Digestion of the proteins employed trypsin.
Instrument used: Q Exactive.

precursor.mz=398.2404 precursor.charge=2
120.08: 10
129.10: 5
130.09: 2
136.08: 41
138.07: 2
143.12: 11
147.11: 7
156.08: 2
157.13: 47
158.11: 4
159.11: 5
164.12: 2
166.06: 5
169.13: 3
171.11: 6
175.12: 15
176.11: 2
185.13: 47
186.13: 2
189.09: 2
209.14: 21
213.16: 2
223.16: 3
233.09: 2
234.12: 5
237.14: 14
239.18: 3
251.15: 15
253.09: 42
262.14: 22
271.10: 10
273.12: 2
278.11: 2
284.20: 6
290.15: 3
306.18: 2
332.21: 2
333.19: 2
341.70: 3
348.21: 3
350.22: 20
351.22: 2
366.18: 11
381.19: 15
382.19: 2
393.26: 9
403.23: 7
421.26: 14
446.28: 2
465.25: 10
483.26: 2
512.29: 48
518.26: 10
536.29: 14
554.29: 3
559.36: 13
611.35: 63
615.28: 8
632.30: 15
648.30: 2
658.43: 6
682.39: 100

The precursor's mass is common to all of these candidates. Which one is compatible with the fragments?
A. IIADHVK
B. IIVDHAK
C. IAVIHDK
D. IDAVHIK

IAVIHDK, option C. Matched b and y ions by option: 3 for A, 3 for B, 9 for C and 4 for D.

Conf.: probable
Peak identities: 129.10: y1-H2O, 130.09: y1-NH3, 143.12: internal AV-CO, 147.11: y1, 157.13: a2, 171.11: internal AV, 185.13: b2, 213.16: internal VI, 223.16: internal IH-CO, 251.15: internal IH, 253.09: internal HD, 262.14: y2, 284.20: b3, 306.18: y5++, 341.70: y6++, 350.22: internal VIH, 366.18: internal IHD, 381.19: y3-H2O, 421.26: internal AVIH, 465.25: internal VIHD, 512.29: y4, 611.35: y5, 682.39: y6